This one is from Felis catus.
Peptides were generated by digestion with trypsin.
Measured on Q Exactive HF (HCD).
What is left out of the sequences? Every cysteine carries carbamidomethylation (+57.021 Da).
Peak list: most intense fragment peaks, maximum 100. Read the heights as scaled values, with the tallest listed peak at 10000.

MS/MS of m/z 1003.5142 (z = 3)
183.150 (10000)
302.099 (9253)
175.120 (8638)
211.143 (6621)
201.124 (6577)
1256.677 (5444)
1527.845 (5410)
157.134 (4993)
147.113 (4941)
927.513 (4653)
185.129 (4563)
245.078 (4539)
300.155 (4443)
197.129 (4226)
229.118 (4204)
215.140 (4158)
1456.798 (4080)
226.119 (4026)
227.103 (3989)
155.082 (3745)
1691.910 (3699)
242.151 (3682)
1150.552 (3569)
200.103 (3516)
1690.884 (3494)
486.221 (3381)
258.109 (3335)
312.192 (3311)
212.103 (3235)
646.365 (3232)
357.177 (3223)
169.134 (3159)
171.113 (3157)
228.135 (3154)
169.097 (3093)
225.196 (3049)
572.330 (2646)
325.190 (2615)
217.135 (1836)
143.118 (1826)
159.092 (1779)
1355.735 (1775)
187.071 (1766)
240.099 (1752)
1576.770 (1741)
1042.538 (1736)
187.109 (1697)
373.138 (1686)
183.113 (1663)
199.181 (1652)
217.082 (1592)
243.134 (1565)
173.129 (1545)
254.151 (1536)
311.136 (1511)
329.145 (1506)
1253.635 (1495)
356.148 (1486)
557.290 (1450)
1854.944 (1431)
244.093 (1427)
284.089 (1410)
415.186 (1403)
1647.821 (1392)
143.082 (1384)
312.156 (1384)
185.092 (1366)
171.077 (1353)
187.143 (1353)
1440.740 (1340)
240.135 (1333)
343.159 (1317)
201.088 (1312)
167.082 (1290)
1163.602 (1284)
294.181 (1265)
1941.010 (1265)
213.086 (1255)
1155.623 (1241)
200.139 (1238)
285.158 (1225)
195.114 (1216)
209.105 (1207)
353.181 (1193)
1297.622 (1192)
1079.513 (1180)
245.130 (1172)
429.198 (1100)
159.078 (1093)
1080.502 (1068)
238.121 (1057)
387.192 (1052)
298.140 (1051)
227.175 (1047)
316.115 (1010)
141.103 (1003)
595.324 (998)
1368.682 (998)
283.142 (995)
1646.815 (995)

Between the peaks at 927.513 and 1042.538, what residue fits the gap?
Gap 115.025: aspartate (D), residue mass 115.027.

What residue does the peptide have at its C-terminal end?
R (arginine).

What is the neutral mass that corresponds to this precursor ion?
It is 3007.521 Da, since (m/z − 1.00728) × 3 gives that value.

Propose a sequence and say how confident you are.
1) ALDEGIPITSASYYATVTLDQVQHIFR, probability 99%

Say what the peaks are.
int(DEG) 302.099; y1 175.120; y10 1256.677; y13 1527.845; a2 157.134; y7 927.513; b2 185.129; b3 300.155; y12 1456.798; y14 1690.884; b5 486.221; int(PIT) 312.192; int(LDQ) 357.177; y4 572.330; y11 1355.735; y8 1042.538; y22-NH3++ 1253.635; int(PITSAS) 557.290; int(DEG-H2O) 284.089; int(DQV) 343.159; int(PIT-H2O) 294.181; y16 1941.010; y9 1155.623; b4 429.198

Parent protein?
Queuosine 5'-phosphate N-glycosylase/hydrolase (C9orf64, A0ABI7WK26), residues 109 to 135.